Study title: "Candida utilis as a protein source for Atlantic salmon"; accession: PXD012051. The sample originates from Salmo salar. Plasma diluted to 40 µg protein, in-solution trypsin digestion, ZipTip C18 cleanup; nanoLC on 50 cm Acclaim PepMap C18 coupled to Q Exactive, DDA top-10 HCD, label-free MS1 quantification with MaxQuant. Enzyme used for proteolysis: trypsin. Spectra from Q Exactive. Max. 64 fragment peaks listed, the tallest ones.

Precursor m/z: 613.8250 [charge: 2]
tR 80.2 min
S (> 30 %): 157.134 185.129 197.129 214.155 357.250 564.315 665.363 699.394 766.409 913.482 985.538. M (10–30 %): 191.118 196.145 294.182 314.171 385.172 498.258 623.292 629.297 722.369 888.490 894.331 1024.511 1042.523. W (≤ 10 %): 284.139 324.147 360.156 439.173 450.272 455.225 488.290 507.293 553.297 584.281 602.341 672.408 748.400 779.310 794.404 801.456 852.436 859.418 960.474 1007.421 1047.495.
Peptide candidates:
1) ALEFTTGGGVFK - 0.99
Precursor mass error: +0.9 ppm; Matched intensity: 48%; From protein: Pentraxin family member (CRP, B5X672); Organism: Salmo salar; Precursor neutral mass: 1225.635 Da
Fragment assignments: 157.134 (a2), 185.129 (b2), 294.182 (y2), 314.171 (b3), 450.272 (y4), 507.293 (y5), 564.315 (y6), 665.363 (y7), 748.400 (y8-H2O), 766.409 (y8), 913.482 (y9), 1024.511 (y10-H2O), 1042.523 (y10)
Probably mixed in: WHDIAVASTC[+57.0215]PWIQR [z=3] - 324.147 (b2), 439.173 (b3), 602.341 (y4), 623.292 (b5), 699.394 (y5), 960.474 (y7)